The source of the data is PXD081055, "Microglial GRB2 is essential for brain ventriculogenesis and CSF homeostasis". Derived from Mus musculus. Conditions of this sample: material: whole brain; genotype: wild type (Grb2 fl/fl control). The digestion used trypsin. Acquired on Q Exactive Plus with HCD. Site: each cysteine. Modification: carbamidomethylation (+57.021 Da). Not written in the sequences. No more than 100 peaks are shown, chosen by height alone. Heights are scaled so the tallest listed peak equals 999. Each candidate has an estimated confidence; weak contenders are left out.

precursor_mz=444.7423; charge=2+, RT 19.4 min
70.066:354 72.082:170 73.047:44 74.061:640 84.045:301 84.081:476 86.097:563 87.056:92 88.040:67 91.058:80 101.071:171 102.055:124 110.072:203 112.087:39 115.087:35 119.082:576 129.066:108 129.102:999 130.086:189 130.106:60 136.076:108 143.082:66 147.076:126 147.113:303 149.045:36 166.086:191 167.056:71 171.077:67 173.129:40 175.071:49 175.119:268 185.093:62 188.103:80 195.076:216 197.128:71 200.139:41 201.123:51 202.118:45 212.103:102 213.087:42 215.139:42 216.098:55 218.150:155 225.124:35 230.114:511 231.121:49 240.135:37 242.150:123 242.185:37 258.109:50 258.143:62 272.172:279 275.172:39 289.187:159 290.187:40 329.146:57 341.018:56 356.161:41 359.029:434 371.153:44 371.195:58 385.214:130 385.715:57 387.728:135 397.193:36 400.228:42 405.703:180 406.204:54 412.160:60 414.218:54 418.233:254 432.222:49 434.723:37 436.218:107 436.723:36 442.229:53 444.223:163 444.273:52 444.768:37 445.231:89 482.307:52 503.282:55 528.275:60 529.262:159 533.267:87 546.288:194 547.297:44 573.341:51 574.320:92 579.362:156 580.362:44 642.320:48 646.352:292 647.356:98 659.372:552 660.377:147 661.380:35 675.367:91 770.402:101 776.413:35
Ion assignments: y1 at 147.113 | y2 at 218.150 | y3 at 289.187 | y4 at 418.233 | y5 at 546.288 | y6 at 659.372 | b2 at 230.114 | y1-18 at 129.102 | y1-17 at 130.086 | y2-18 at 200.139 | y2-17 at 201.123 | y5-18 at 528.275 | y5-17 at 529.262 | y7-17 at 770.402 | y7-18(2+) at 385.214 | b2-18 at 212.103 | b2-17 at 213.087 | a1 at 74.061 | a2 at 202.118 | int QEA at 329.146 | int IQE at 371.195 | int IQEA at 442.229 | imm. E-18 at 84.045 | imm. K-17 at 84.081 | imm. L/I at 86.097 | imm. Q at 101.071 | imm. E at 102.055 | y1-18 13C at 130.106 | y7-18(2+) 13C at 385.715 | y6 13C at 660.377 | y6 13C2 at 661.380
Candidate: TQIQEAAK (0.99)
PTMs: none; Formula: C37H65N11O14; Calculated mass: 887.4712 Da; Share of listed intensity explained: 50%; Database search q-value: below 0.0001; Protein: Testican-2 (Spock2, Q9ER58); Residues: 319-326; Neutral mass: 887.470 Da; Order not shown by the fragments: T1-Q2